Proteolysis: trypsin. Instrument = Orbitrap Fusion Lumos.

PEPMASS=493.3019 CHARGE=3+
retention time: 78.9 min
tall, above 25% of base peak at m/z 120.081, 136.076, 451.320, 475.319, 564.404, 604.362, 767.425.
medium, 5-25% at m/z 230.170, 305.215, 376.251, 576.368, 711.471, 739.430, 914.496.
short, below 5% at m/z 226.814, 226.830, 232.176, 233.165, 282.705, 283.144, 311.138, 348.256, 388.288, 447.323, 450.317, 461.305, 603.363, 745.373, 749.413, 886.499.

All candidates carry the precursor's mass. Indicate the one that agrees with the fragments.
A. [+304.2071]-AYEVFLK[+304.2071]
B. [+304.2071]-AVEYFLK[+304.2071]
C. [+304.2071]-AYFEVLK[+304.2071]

Choice B, [+304.2071]-AVEYFLK[+304.2071]. How many b and y ions match? 7 for A, 9 for B and 5 for C.

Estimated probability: 99%
Annotation: 451.320 = y(1); 564.404 = y(2); 282.705 = y(2)++; 711.471 = y(3); 376.251 = b(1); 475.319 = b(2); 604.362 = b(3); 767.425 = b(4); 914.496 = b(5); 749.413 = b(4)-H2O; 348.256 = a(1); 447.323 = a(2); 576.368 = a(3); 739.430 = a(4); 886.499 = a(5); 283.144 = int(YF-CO); 311.138 = int(YF); 120.081 = imm(F); 136.076 = imm(Y); 305.215 = whole tag